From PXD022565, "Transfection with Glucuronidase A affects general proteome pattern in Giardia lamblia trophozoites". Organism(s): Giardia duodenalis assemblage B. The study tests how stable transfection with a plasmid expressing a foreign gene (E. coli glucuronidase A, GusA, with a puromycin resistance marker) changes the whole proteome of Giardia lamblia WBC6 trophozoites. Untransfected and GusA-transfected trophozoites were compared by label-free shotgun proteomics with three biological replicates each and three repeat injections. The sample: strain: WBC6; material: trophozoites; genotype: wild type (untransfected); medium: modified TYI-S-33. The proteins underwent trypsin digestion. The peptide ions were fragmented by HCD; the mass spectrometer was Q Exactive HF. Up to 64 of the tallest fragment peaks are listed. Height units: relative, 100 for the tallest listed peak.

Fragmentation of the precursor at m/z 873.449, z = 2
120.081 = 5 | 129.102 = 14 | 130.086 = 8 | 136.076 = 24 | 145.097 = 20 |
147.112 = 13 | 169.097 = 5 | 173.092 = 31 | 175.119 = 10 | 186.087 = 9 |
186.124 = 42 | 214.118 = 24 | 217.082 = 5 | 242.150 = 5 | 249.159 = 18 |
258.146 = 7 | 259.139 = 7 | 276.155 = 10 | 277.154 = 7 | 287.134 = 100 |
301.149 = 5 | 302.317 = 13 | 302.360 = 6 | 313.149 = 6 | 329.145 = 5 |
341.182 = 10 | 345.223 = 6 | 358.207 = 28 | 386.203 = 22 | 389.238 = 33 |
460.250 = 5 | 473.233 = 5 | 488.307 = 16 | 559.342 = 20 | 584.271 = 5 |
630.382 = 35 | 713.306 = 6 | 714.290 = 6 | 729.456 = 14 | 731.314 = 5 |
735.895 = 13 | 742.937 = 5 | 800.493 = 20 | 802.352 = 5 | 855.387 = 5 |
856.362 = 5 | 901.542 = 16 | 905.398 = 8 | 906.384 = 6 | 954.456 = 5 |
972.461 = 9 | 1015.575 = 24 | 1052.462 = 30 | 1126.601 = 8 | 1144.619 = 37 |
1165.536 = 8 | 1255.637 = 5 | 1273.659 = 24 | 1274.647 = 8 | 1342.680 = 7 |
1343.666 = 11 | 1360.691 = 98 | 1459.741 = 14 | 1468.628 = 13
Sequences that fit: {"TANVSEENTAVAAVLEK": "99%"}
PTMs: none | Elemental formula: C73H124N20O29 | Share of listed intensity explained: 75% | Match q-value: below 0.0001 | Neutral mass: 1744.883 Da
Fragment ions: 129.10: y1-H2O | 130.09: y1-NH3 | 145.10: a2 | 147.11: y1 | 173.09: b2 | 186.09: int(AN) | 186.12: int(NV-CO) | 214.12: int(NV) | 217.08: int(SE) | 242.15: int(AVA) | 258.15: y2-H2O | 259.14: a3 | 276.16: y2 | 287.13: b3 | 301.15: int(NVS) | 358.21: a4 | 386.20: b4 | 389.24: y3 | 473.23: b5 | 488.31: y4 | 559.34: y5 | 584.27: b6-H2O | 630.38: y6 | 713.31: b7-H2O | 714.29: b7-NH3 | 729.46: y7 | 731.31: b7 | 800.49: y8 | 901.54: y9 | 1015.58: y10 | 1126.60: y11-H2O | 1144.62: y11 | 1255.64: y12-H2O | 1273.66: y12 | 1342.68: y13-H2O | 1343.67: y13-NH3 | 1360.69: y13